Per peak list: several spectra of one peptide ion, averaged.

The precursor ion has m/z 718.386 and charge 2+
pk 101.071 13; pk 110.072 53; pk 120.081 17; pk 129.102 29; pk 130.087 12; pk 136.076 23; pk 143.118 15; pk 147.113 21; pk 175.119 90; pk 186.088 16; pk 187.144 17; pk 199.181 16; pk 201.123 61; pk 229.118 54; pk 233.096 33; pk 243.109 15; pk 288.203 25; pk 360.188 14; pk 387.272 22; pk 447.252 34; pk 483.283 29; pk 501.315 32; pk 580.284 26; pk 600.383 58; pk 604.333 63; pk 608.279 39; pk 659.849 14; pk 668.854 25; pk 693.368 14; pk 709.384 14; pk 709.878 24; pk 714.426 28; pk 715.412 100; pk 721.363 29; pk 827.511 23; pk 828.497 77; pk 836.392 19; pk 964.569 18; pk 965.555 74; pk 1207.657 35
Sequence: VEGGQHLN(deam)VNVLR
Assignment confidence: 0.99
Next best: none
Modifications: deamidation on N8
Chemical formula: C61H102N20O20
Calculated mass: 1434.7579 Da
Intensity explained: 77%
Source protein: Autonomous glycyl radical cofactor (grcA, P68066)
Location: 67-79
Matched peaks: 101.07 (immonium Q); 110.07 (immonium H); 175.12 (y1); 186.09 (int(GQ)); 201.12 (a2); 229.12 (b2); 243.11 (int(GGQ)); 288.20 (y2); 387.27 (y3); 483.28 (y8++); 501.32 (y4); 580.28 (a6); 600.38 (y5); 604.33 (y11++); 608.28 (b6); 659.85 (y12-H2O++); 668.85 (y12++); 693.37 (a7); 709.38 (parent-H2O++); 709.88 (parent-NH3++); 715.41 (y6); 721.36 (b7); 828.50 (y7); 836.39 (b8); 965.56 (y8); 1207.66 (y11)

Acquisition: Species of origin: Escherichia coli. Dissociation method: HCD.